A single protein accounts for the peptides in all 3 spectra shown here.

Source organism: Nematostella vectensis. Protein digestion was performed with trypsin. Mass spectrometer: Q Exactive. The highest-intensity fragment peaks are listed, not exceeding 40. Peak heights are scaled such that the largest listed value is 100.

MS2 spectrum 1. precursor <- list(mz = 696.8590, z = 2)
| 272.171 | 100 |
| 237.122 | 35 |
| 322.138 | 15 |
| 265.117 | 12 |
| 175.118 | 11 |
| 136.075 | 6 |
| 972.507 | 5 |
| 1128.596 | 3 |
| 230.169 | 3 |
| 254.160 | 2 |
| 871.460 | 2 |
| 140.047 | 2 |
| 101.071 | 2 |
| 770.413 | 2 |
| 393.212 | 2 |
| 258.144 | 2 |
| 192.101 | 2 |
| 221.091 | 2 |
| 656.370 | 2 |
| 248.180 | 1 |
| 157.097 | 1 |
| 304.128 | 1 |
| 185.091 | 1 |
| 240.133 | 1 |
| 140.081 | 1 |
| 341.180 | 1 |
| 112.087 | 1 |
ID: TYGVTTNGIVDPR (0.99)
Fragment matches: 112.09 -> Imm-R-NH3, 136.08 -> Imm-Y, 157.10 -> internal GV, 175.12 -> y1, 221.09 -> internal YG, 237.12 -> a2, 240.13 -> internal GVT-H2O, 254.16 -> y2-H2O, 258.14 -> internal GVT, 265.12 -> b2, 272.17 -> y2, 304.13 -> b3-H2O, 322.14 -> b3, 656.37 -> y6, 770.41 -> y7, 871.46 -> y8, 972.51 -> y9, 1128.60 -> y11

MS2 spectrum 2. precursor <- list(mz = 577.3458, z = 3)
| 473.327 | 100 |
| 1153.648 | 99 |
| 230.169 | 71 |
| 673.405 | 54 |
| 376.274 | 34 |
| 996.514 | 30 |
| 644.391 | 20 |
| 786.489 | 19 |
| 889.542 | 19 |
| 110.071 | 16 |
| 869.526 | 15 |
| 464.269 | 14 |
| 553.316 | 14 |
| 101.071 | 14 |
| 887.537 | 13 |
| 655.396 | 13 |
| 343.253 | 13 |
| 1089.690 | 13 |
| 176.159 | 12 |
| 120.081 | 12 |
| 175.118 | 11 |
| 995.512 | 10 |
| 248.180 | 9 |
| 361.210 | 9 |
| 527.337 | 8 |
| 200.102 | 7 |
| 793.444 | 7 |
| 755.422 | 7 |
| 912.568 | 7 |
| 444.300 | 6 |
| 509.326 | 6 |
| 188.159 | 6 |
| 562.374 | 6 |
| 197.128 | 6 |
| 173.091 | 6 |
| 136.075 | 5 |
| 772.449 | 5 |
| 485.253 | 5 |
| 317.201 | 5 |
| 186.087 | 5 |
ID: (tmt)-ITTQLTAQGNPK(tmt) (0.99)
Fragment matches: 101.07 -> Imm-Q, 173.09 -> internal TA, 186.09 -> internal QG, 200.10 -> internal AQ, 230.17 -> whole tag, 343.25 -> b1, 376.27 -> y1, 444.30 -> b2, 473.33 -> y2, 527.34 -> b3-H2O, 644.39 -> y4, 655.40 -> b4-H2O, 673.41 -> b4, 755.42 -> y5-NH3, 772.45 -> y5, 786.49 -> b5, 869.53 -> b6-H2O, 887.54 -> b6

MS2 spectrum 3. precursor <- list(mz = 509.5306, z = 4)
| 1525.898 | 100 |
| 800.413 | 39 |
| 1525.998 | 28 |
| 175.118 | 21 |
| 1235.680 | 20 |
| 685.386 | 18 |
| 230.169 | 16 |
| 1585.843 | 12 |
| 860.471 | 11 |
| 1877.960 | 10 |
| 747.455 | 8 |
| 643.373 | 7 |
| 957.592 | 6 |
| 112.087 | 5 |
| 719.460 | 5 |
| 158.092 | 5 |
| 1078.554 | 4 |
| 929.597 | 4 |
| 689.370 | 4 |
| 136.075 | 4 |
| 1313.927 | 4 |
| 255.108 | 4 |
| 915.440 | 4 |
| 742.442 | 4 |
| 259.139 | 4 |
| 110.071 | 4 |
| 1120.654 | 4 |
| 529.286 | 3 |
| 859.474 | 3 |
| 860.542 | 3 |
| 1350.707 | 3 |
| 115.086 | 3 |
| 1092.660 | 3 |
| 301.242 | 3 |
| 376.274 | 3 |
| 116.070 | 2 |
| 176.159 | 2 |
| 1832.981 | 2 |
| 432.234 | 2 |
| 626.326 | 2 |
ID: (tmt)-C(cam)K(tmt)PLYN(deam)DRPWAR (0.99)
Fragment matches: 112.09 -> Imm-R-NH3, 136.08 -> Imm-Y, 158.09 -> y1-NH3, 175.12 -> y1, 230.17 -> whole tag, 432.23 -> y3, 529.29 -> y4, 685.39 -> y5, 719.46 -> a2, 747.46 -> b2, 800.41 -> y6, 915.44 -> y7, 929.60 -> a4, 957.59 -> b4, 1092.66 -> a5, 1120.65 -> b5, 1235.68 -> b6, 1350.71 -> b7, 1585.84 -> b9-H2O

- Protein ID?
  Laminin subunit gamma-1 (NEMVEDRAFT_v1g119462, A7SIF3).